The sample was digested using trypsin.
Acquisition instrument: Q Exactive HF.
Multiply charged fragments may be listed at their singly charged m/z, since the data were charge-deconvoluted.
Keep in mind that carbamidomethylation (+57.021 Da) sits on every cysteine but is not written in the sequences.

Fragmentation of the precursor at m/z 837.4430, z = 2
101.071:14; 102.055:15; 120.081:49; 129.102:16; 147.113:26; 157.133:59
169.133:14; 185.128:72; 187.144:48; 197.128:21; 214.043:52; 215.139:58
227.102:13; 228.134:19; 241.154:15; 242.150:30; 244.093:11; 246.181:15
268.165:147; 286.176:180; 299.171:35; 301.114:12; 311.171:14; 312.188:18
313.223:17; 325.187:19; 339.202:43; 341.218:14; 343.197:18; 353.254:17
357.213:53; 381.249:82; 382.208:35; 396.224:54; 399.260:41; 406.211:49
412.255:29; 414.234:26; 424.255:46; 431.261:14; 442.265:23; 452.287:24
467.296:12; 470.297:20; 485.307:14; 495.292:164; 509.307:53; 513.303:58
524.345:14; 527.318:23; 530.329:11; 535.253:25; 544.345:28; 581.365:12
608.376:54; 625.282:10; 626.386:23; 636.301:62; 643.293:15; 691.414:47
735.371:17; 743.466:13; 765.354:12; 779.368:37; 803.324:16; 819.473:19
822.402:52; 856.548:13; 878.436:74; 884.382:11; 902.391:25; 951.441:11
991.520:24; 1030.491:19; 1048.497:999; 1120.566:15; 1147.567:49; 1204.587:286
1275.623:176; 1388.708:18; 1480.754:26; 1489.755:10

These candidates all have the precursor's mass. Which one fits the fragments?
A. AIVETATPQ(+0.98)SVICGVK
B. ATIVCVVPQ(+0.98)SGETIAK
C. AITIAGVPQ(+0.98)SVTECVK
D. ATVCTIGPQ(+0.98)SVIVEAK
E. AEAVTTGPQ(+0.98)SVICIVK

C fits best.

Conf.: firm
What each peak is: 1048.497 -> y9, 1204.587 -> y11, 286.176 -> b3, 1275.623 -> y12, 268.165 -> b3-H2O, 381.249 -> b4-H2O, 185.128 -> b2, 636.301 -> y5, 157.133 -> a2, 215.139 -> int. IT, 608.376 -> b7-H2O, 509.307 -> b6-H2O, 822.402 -> y7, 1147.567 -> y10, 406.211 -> y3, 187.144 -> int. IT-CO, 399.260 -> b4, 242.150 -> int. IAG, 147.113 -> y1, 535.253 -> y4, 452.287 -> b5-H2O, 626.386 -> b7, 527.318 -> b6, 197.128 -> int. VP, 470.297 -> b5, 228.134 -> int. AGV, 1030.491 -> y9-H2O, 325.187 -> int. AGVP, 343.197 -> int. TIAG, 1388.708 -> y13, 735.371 -> y6, 129.102 -> y1-H2O, 643.293 -> int. PQ(+0.98)SVTE, 102.055 -> Imm-E, 246.181 -> y2, 341.218 -> int. IAGV, 169.133 -> int. VP-CO, 227.102 -> int. PQ(+0.98), 951.441 -> y8, 1489.755 -> y14